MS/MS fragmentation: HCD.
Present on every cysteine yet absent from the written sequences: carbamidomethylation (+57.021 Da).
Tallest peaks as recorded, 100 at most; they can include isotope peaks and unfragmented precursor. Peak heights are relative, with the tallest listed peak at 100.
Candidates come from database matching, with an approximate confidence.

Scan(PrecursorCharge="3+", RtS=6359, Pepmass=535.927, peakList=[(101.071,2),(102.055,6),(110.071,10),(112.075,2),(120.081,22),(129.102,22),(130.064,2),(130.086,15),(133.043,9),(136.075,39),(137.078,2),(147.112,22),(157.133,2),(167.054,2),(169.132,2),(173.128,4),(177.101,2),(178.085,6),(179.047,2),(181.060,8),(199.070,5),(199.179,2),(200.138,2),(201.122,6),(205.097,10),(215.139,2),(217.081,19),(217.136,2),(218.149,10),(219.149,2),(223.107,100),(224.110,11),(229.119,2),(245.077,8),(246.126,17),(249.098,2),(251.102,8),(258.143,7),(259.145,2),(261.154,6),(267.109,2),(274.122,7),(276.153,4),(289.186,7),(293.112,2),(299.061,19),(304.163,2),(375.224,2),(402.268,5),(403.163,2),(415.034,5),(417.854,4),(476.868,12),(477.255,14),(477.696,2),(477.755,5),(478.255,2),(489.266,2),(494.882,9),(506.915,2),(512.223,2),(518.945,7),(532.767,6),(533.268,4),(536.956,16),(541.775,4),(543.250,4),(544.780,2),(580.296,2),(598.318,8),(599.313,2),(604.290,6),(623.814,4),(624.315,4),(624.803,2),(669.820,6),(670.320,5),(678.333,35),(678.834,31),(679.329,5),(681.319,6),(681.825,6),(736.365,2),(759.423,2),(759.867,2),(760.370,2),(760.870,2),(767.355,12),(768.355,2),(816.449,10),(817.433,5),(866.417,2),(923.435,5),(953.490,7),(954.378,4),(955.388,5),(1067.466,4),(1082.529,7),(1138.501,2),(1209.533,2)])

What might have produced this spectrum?
- SYCIEHGDLELAAK	90%

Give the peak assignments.
imm(E) 102.055, imm(H) 110.071, y1-H2O+ 129.102, y1-NH3+ 130.086, imm(C(cam)) 133.043, imm(Y) 136.075, imm(Y) 13C 137.078, y1+ 147.112, y2-H2O+ 200.138, y2-NH3+ 201.122, y2+ 218.149, a2+ 223.107, a2+ 13C 224.110, internal DL 229.119, internal CI-CO 246.126, internal EH-H2O 249.098, b2+ 251.102, internal EH 267.109, internal CI 274.122, y3+ 289.186, y4+ 402.268, internal CIE 403.163, y9++ 477.255, y9++ 13C 477.755, y9++ 13C2 478.255, y13+++ 506.915, y10-H2O++ 532.767, y10-H2O++ 13C 533.268, y10++ 541.775, y11++ 598.318, y12-NH3++ 669.820, y12-NH3++ 13C 670.320, y12++ 678.333, y12++ 13C 678.834, y7+ 759.423, y13++ 759.867, y13++ 13C 760.370, y13++ 13C2 760.870, y8+ 816.449